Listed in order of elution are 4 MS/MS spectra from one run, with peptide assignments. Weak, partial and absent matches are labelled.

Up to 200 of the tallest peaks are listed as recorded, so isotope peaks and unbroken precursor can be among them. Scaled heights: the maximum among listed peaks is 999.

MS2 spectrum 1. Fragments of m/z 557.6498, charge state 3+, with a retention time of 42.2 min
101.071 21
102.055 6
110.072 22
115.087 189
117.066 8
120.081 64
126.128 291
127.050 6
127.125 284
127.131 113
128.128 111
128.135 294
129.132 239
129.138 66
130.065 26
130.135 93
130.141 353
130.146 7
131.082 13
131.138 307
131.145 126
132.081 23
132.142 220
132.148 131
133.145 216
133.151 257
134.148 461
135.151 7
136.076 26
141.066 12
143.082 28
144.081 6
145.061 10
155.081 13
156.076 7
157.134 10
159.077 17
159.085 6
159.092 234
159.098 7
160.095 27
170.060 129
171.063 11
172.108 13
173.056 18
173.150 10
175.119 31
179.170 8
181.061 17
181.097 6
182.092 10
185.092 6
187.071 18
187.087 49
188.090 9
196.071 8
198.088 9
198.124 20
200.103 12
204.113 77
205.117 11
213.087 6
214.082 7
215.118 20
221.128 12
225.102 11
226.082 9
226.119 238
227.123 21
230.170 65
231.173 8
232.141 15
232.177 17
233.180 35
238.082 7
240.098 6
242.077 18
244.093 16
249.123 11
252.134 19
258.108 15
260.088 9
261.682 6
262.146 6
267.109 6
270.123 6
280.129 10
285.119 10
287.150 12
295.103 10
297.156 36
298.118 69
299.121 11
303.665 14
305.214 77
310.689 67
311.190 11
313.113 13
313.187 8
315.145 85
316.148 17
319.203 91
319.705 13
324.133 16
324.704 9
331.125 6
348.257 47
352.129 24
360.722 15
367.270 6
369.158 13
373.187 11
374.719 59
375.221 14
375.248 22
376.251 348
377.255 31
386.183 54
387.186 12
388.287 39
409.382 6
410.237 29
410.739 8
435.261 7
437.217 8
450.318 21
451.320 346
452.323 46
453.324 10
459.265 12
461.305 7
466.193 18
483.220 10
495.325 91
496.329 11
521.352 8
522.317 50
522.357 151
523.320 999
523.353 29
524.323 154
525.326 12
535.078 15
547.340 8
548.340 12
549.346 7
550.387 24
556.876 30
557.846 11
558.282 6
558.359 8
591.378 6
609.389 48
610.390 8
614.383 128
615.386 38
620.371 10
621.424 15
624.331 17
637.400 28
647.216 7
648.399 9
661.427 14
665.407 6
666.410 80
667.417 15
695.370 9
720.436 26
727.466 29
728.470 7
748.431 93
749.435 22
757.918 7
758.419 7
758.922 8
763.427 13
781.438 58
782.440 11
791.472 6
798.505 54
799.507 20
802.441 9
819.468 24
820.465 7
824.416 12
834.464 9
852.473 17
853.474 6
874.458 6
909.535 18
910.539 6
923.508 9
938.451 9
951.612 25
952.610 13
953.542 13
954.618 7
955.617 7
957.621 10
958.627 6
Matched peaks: 451.320 is y1; 522.357 is y2; 261.682 is y2++; 609.389 is y3; 666.410 is y4; 781.438 is y5; 852.473 is y6; 923.508 is y7; 376.251 is b1; 523.320 is b2; 620.371 is b3; 748.431 is b4; 819.468 is b5; 591.378 is y3-H2O; 648.399 is y4-H2O; 324.704 is y4-H2O++; 763.427 is y5-H2O; 834.464 is y6-H2O; 802.441 is b5-NH3; 348.257 is a1; 495.325 is a2; 720.436 is a4; 791.472 is a5; 115.087 is int. AA-CO; 117.066 is int. GS-CO; 127.050 is int. GS-H2O; 131.082 is int. SA-CO; 141.066 is int. SA-H2O; 143.082 is int. AA; 145.061 is int. GS; 159.077 is int. SA; 172.108 is int. QA-CO; 173.056 is int. N(+0.98)G; 187.071 is int. AN(+0.98); 198.124 is int. PQ-CO; 200.103 is int. QA; 226.119 is int. PQ; 242.077 is int. N(+0.98)GS-H2O; 244.093 is int. AN(+0.98)G; 258.108 is int. AAN(+0.98); 260.088 is int. N(+0.98)GS; 297.156 is int. PQA; 331.125 is int. AN(+0.98)GS; 373.187 is int. FPQ; 483.220 is int. PQAAN(+0.98); 101.071 is Imm-Q; 120.081 is Imm-F; 305.214 is whole tag; 126.128 is reporter ion; 127.125 is reporter ion; 127.131 is reporter ion; 128.128 is reporter ion; 128.135 is reporter ion; 129.132 is reporter ion; 129.138 is reporter ion; 130.135 is reporter ion; 130.141 is reporter ion; 130.146 is reporter ion; 131.138 is reporter ion; 131.145 is reporter ion; 132.142 is reporter ion; 132.148 is reporter ion; 133.145 is reporter ion; 133.151 is reporter ion; 134.148 is reporter ion; 135.151 is reporter ion; 227.123 is int. PQ iso1; 377.255 is b1 iso1; 452.323 is y1 iso1; 453.324 is y1 iso2; 496.329 is a2 iso1; 524.323 is b2 iso1; 525.326 is b2 iso2; 610.390 is y3 iso1; 667.417 is y4 iso1; 749.435 is b4 iso1; 782.440 is y5 iso1; 820.465 is b5 iso1; 853.474 is y6 iso1
Candidate: (+304.21)-AFPQAAN(+0.98)GSAK(+304.21) 99%
Mods: a TMTpro tag on the N-terminus, deamidation on N7 and a TMTpro tag on K11
Molecular formula: C62[13C]14H121N15[15N]4O22
Mass error: -0.5 ppm
Precursor neutral mass: 1669.928 Da
Stretches of unproven order: none

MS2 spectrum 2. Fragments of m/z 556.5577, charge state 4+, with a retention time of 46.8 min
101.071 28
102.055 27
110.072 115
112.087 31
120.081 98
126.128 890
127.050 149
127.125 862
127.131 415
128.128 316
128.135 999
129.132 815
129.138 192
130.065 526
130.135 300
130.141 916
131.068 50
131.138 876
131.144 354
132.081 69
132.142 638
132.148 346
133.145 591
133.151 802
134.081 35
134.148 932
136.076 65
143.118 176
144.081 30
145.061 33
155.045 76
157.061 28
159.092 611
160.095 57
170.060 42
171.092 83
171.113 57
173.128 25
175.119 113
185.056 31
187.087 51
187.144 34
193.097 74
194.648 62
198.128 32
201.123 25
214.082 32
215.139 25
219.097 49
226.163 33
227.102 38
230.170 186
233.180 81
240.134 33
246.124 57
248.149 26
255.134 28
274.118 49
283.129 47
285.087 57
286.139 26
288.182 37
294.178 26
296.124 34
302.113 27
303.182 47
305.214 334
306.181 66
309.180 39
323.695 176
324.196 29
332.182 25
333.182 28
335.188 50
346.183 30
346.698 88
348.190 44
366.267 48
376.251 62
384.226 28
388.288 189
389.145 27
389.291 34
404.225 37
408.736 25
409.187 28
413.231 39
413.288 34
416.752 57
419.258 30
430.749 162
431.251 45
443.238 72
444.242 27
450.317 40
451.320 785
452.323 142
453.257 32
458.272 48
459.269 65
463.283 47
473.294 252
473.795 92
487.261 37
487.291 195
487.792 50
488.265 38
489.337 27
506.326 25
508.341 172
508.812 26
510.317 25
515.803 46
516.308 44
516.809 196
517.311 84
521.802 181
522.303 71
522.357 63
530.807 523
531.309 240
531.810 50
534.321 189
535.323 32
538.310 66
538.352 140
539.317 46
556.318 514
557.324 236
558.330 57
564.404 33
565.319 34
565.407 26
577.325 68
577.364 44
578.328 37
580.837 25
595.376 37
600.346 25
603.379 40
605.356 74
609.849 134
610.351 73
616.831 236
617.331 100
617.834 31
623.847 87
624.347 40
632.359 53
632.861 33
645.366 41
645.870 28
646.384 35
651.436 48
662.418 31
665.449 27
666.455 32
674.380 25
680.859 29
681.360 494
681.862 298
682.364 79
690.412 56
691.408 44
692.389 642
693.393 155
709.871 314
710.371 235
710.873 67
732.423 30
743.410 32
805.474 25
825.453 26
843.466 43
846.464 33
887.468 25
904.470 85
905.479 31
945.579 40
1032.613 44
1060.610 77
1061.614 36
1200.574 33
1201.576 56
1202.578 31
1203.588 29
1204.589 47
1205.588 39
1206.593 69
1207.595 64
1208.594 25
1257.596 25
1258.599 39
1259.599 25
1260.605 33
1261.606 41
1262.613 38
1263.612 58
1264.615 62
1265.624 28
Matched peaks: 451.320 is y1; 226.163 is y1++; 508.341 is y2; 595.376 is y3; 692.389 is y4; 346.698 is y4++; 805.474 is y5; 419.258 is b1; 288.182 is b2++; 430.749 is b5++; 487.291 is b6++; 1060.610 is b7; 530.807 is b7++; 623.847 is b8++; 681.360 is b9++; 709.871 is b10++; 577.364 is y3-H2O; 674.380 is y4-H2O; 843.466 is b5-NH3; 521.802 is b7-H2O++; 1032.613 is a7; 127.050 is int. SG-H2O; 143.118 is int. GL-CO; 145.061 is int. SG; 157.061 is int. D(-18.01)S-CO; 171.113 is int. GL; 173.128 is int. SI-CO; 185.056 is int. D(-18.01)S; 201.123 is int. SI; 246.124 is int. SW-CO; 274.118 is int. SW; 286.139 is int. PTS; 302.113 is int. WD; 389.145 is int. SWD; 112.087 is Imm-R-NH3; 159.092 is Imm-W; 305.214 is whole tag; 126.128 is reporter ion; 127.125 is reporter ion; 127.131 is reporter ion; 128.128 is reporter ion; 128.135 is reporter ion; 129.132 is reporter ion; 129.138 is reporter ion; 130.135 is reporter ion; 130.141 is reporter ion; 131.138 is reporter ion; 131.144 is reporter ion; 132.142 is reporter ion; 132.148 is reporter ion; 133.145 is reporter ion; 133.151 is reporter ion; 134.148 is reporter ion; 160.095 is Imm-W iso1; 431.251 is b5++ iso1; 452.323 is y1 iso1; 487.792 is b6++ iso1; 522.303 is b7-H2O++ iso1; 531.309 is b7++ iso1; 531.810 is b7++ iso2; 624.347 is b8++ iso1; 681.862 is b9++ iso1; 682.364 is b9++ iso2; 693.393 is y4 iso1; 710.371 is b10++ iso1; 710.873 is b10++ iso2; 1061.614 is b7 iso1
Candidate: (+304.21)-NRPTSISWDGLD(-18.01)SGK(+304.21) 65%; alternatively (+304.21)-NRPTSISWDGLDS(-18.01)GK(+304.21) 25%
Positional isomers that this scan does not fully resolve.
Precursor neutral mass: 2222.202 Da

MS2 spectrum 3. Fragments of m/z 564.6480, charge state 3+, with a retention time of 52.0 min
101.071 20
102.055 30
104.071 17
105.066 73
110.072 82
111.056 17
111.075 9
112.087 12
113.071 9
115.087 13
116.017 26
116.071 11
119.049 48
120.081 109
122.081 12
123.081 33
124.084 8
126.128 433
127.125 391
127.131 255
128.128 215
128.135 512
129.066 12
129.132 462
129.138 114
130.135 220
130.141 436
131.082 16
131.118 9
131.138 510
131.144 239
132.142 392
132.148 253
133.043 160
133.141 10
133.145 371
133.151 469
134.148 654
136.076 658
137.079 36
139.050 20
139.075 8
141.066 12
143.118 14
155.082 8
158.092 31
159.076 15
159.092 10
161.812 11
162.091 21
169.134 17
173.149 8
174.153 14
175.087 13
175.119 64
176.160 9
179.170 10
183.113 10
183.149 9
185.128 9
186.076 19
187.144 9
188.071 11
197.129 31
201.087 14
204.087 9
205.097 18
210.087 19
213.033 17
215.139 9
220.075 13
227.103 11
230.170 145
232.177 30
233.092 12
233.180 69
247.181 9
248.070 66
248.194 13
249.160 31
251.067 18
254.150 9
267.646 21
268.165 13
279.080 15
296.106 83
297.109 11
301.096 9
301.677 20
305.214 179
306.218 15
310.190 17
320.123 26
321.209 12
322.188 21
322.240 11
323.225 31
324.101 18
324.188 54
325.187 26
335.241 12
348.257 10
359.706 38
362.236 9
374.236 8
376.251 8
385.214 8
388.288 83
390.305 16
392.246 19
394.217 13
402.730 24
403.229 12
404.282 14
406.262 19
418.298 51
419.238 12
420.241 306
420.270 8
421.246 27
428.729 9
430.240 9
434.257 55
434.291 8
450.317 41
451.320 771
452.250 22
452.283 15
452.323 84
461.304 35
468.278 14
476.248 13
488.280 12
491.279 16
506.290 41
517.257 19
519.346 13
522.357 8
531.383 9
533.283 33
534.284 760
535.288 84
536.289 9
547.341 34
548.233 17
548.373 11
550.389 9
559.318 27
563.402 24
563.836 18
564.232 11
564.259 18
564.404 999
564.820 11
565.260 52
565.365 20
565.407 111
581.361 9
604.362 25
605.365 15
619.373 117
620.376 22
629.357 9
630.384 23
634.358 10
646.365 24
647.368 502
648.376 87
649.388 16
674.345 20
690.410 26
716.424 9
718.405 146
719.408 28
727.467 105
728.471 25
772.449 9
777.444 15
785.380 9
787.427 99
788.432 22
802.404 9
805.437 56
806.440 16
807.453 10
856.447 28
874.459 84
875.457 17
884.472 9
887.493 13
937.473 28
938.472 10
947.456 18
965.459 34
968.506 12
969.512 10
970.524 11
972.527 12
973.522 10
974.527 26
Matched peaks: 451.320 is y1; 727.467 is y3; 887.493 is y4; 974.527 is y5; 420.241 is b1; 534.284 is b2; 647.368 is b3; 718.405 is b4; 805.437 is b5; 965.459 is b6; 434.291 is y1-NH3; 517.257 is b2-NH3; 629.357 is b3-H2O; 787.427 is b5-H2O; 947.456 is b6-H2O; 392.246 is a1; 506.290 is a2; 619.373 is a3; 690.410 is a4; 777.444 is a5; 937.473 is a6; 131.082 is int. AS-CO; 141.066 is int. AS-H2O; 159.076 is int. AS; 185.128 is int. LA; 220.075 is int. SC(+57.02)-CO; 248.070 is int. SC(+57.02); 296.106 is int. C(+57.02)Y-CO; 324.101 is int. C(+57.02)Y; 133.043 is Imm-C(cam); 136.076 is Imm-Y; 305.214 is whole tag; 126.128 is reporter ion; 127.125 is reporter ion; 127.131 is reporter ion; 128.128 is reporter ion; 128.135 is reporter ion; 129.132 is reporter ion; 129.138 is reporter ion; 130.135 is reporter ion; 130.141 is reporter ion; 131.138 is reporter ion; 131.144 is reporter ion; 132.142 is reporter ion; 132.148 is reporter ion; 133.141 is reporter ion; 133.145 is reporter ion; 133.151 is reporter ion; 134.148 is reporter ion; 137.079 is Imm-Y iso1; 297.109 is int. C(+57.02)Y-CO iso1; 306.218 is whole tag iso1; 421.246 is b1 iso1; 452.323 is y1 iso1; 535.288 is b2 iso1; 536.289 is b2 iso2; 620.376 is a3 iso1; 648.376 is b3 iso1; 719.408 is b4 iso1; 728.471 is y3 iso1; 788.432 is b5-H2O iso1; 806.440 is b5 iso1; 938.472 is a6 iso1
Candidate: (+304.21)-N(+0.98)NLASC(+57.02)YLK(+304.21) 98%
Mods: a TMTpro tag on the N-terminus, deamidation on N1, carbamidomethylation on C6 and a TMTpro tag on K9
Molecular formula: C62[13C]14H124N14[15N]4O22S
Mass error: +0.7 ppm
Precursor neutral mass: 1690.922 Da
Stretches of unproven order: Y7-L8

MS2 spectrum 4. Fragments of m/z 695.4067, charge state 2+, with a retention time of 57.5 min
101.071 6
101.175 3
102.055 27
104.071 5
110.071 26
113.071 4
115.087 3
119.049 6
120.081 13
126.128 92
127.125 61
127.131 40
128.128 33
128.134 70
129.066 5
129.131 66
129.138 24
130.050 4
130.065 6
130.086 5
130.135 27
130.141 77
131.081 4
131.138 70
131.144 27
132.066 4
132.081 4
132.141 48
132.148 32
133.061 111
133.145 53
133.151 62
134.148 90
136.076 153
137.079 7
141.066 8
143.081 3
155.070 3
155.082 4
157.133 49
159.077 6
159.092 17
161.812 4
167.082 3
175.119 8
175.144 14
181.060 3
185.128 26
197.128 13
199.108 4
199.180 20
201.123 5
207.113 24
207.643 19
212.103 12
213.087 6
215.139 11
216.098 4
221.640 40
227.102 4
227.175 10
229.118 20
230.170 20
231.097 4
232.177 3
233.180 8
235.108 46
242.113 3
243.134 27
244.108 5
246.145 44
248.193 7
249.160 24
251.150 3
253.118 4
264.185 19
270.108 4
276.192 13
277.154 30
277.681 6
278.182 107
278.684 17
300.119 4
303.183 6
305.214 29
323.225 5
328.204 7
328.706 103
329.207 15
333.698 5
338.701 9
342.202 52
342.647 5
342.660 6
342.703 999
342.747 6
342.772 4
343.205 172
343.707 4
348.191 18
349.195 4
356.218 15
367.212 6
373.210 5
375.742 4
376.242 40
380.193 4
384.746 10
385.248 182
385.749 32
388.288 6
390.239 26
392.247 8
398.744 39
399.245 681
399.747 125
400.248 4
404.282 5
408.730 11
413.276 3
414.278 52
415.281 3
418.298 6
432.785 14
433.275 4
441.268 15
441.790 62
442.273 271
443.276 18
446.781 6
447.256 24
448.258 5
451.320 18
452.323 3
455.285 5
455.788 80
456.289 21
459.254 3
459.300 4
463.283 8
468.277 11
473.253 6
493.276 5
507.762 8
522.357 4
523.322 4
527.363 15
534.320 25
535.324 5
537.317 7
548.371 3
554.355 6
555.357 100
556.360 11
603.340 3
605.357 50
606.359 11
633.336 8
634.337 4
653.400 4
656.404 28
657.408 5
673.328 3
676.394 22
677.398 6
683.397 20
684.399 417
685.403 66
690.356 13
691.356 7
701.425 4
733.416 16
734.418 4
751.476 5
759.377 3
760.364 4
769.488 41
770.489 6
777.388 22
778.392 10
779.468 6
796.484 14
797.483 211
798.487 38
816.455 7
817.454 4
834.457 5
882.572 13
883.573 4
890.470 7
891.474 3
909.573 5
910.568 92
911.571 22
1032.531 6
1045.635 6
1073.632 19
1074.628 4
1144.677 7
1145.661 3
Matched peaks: 246.145 is y2; 442.273 is b1; 555.357 is b2; 684.399 is b3; 797.483 is b4; 399.245 is b4++; 910.568 is b5; 455.788 is b5++; 1073.632 is b6; 537.317 is b6++; 1144.677 is b7; 229.118 is y2-NH3; 779.468 is b4-H2O; 390.239 is b4-H2O++; 446.781 is b5-H2O++; 414.278 is a1; 527.363 is a2; 656.404 is a3; 769.488 is a4; 882.572 is a5; 1045.635 is a6; 157.133 is int. AI-CO; 185.128 is int. AI; 199.180 is int. II-CO; 207.113 is int. YA-CO; 215.139 is int. LE-CO; 227.175 is int. II; 235.108 is int. YA; 243.134 is int. LE; 249.160 is int. IY-CO; 277.154 is int. IY; 348.191 is int. IYA; 356.218 is int. LEI; 102.055 is Imm-E; 110.071 is Imm-H; 136.076 is Imm-Y; 305.214 is whole tag; 126.128 is reporter ion; 127.125 is reporter ion; 127.131 is reporter ion; 128.128 is reporter ion; 128.134 is reporter ion; 129.131 is reporter ion; 129.138 is reporter ion; 130.135 is reporter ion; 130.141 is reporter ion; 131.138 is reporter ion; 131.144 is reporter ion; 132.141 is reporter ion; 132.148 is reporter ion; 133.145 is reporter ion; 133.151 is reporter ion; 134.148 is reporter ion; 137.079 is Imm-Y iso1; 349.195 is int. IYA iso1; 399.747 is b4++ iso1; 400.248 is b4++ iso2; 415.281 is a1 iso1; 443.276 is b1 iso1; 456.289 is b5++ iso1; 556.360 is b2 iso1; 657.408 is a3 iso1; 685.403 is b3 iso1; 770.489 is a4 iso1; 798.487 is b4 iso1; 883.573 is a5 iso1; 911.571 is b5 iso1; 1074.628 is b6 iso1
Candidate: (+304.21)-HLEIIYAIN 99%
Mods: a TMTpro tag on the N-terminus
Molecular formula: C59[13C]7H105N13[15N]2O17
Mass error: +0.0 ppm
Precursor neutral mass: 1388.799 Da
Cleavage: one end was not made by the enzyme
Stretches of unproven order: I8-N9

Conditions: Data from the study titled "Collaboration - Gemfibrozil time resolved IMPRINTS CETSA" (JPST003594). The analysed material came from Homo sapiens. Sample details: strain: PC3; fraction: 12. The sample was digested using trypsin. Instrument: Q Exactive (fragmentation by HCD).